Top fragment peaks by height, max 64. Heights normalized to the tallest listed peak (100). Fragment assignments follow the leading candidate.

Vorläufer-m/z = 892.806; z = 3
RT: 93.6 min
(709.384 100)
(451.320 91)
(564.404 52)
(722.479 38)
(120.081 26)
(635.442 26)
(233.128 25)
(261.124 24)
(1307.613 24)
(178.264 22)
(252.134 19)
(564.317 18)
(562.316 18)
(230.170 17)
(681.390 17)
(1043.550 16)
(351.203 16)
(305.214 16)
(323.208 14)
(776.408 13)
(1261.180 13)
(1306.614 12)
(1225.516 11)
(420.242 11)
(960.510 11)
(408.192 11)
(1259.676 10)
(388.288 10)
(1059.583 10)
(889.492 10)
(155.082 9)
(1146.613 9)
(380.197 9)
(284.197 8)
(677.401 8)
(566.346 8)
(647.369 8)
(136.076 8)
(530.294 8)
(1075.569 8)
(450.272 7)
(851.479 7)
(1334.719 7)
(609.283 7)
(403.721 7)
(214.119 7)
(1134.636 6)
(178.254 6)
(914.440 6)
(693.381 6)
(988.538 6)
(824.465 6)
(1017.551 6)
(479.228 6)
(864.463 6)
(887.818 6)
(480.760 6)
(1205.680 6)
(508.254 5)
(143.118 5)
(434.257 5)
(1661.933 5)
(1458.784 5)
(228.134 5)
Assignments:
  451.320 y1 +K[+304.2071]
  564.404 y2 +L
  635.442 y3 +A
  722.479 y4 +S
  284.197 b3 +IGI
  914.440 b9
  1306.614 b13
  143.118 a2
  214.119 internal-VGG
  408.192 internal-PYF
  479.228 internal-APYF
  120.081 F immonium
  136.076 Y immonium
  305.214 cleaved tag
Leading candidate: IGIVGGC[+57.0215]QEYTGAPYFAGISALK[+304.2071]
Conf.: probable, 90%
Elemental formula: C116[13C]7H191N27[15N]2O35S | Bonds covered: 7 of 22 | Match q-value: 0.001 | Protein: ATP-dependent (S)-NAD(P)H-hydrate dehydratase (Naxd, Q9CZ42) | Protein positions: 72-94 | Organism: Mus musculus

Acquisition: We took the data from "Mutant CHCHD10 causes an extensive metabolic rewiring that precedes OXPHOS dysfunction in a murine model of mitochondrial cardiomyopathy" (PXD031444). Organism of origin: Mus musculus. Sample details: material: heart. enzyme=trypsin. Mass spectrometer: Orbitrap Fusion Lumos. Fragmentation method: HCD.